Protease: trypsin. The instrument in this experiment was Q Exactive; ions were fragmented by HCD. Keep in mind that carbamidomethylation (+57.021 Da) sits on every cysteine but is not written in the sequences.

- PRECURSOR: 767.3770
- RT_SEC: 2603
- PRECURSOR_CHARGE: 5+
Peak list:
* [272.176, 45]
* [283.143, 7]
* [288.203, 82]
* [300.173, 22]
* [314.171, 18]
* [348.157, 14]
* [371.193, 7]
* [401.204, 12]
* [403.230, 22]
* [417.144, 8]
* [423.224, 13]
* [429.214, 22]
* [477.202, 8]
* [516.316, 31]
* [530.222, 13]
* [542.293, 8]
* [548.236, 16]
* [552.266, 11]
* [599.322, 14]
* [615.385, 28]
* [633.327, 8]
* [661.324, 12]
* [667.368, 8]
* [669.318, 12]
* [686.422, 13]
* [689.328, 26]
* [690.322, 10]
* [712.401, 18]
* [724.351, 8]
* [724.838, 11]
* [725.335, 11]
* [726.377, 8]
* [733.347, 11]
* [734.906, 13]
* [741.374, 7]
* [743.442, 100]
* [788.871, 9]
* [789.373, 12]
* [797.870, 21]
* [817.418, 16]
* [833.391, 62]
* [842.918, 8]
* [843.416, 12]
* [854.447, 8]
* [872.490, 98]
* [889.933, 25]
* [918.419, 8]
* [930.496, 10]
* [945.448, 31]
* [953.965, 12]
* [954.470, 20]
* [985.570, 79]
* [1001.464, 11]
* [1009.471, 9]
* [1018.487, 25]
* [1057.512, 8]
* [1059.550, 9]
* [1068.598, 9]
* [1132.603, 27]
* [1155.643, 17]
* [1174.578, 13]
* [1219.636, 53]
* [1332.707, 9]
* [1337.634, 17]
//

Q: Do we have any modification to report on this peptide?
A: No.

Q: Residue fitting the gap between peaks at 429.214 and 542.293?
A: Measured gap 113.079 versus residue mass 113.084: a match to leucine or isoleucine (L/I).

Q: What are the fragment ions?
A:
423.224 y3
552.266 y4
689.328 y5
817.418 y6
930.496 y7
1059.550 y8
1174.578 y9
1337.634 y10
669.318 y10^2+
733.347 y11^2+
797.870 y12^2+
833.391 y13^2+
889.933 y14^2+
953.965 y15^2+
1018.487 y16^2+
300.173 b2
429.214 b3
542.293 b4
599.322 b5
712.401 b6
1057.512 b9
842.918 b14^2+
724.351 y11-18^2+
724.838 y11-17^2+
788.871 y12-18^2+
789.373 y12-17^2+
945.448 y15-17^2+
1009.471 y16-18^2+
272.176 a2
371.193 internal QLE
725.335 y11-17^2+ isotope
843.416 b14^2+ isotope
954.470 y15^2+ isotope

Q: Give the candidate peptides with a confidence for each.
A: WLELGLTDEEKQNQLEQLAEQYDELKHEFEK
Certainty: 0.99
Probably mixed in: AEISM(ox)LEGAVLDIR/2 at m/z 766.90, with y2 288.203, b3 314.171, b4 401.204, y3 403.230, y4 516.316, b5 548.236, y5 615.385, b6 661.324, y6 686.422, y7 743.442, b9 918.419, y9 985.570, y10 1132.603, y11 1219.636